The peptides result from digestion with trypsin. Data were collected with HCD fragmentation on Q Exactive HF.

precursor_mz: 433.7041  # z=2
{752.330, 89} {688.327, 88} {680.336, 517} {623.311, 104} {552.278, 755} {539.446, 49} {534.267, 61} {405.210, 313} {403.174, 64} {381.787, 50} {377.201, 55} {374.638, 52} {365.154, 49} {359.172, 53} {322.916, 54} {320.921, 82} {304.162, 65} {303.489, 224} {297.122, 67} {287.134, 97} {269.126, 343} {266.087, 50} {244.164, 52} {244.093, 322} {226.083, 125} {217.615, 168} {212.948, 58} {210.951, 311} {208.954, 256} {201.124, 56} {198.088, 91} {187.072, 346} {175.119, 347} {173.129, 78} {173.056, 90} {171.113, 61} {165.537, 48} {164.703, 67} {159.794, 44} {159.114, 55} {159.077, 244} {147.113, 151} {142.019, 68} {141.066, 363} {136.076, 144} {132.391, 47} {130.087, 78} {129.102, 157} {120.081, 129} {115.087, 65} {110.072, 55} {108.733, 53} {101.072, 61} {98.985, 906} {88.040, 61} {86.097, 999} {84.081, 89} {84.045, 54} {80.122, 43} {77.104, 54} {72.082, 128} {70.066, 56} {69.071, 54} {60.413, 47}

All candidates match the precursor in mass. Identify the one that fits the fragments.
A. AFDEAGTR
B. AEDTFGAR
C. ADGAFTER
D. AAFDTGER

Candidate C.

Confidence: very high
Peaks accounted for: 84.045: imm. E-H2O, 88.040: imm. D, 120.081: imm. F, 159.077: a2, 175.119: y1, 187.072: b2, 226.083: b3-H2O, 244.093: b3, 287.134: y2-NH3, 297.122: b4-H2O, 304.162: y2, 405.210: y3, 534.267: y4-H2O, 552.278: y4, 623.311: y5, 680.336: y6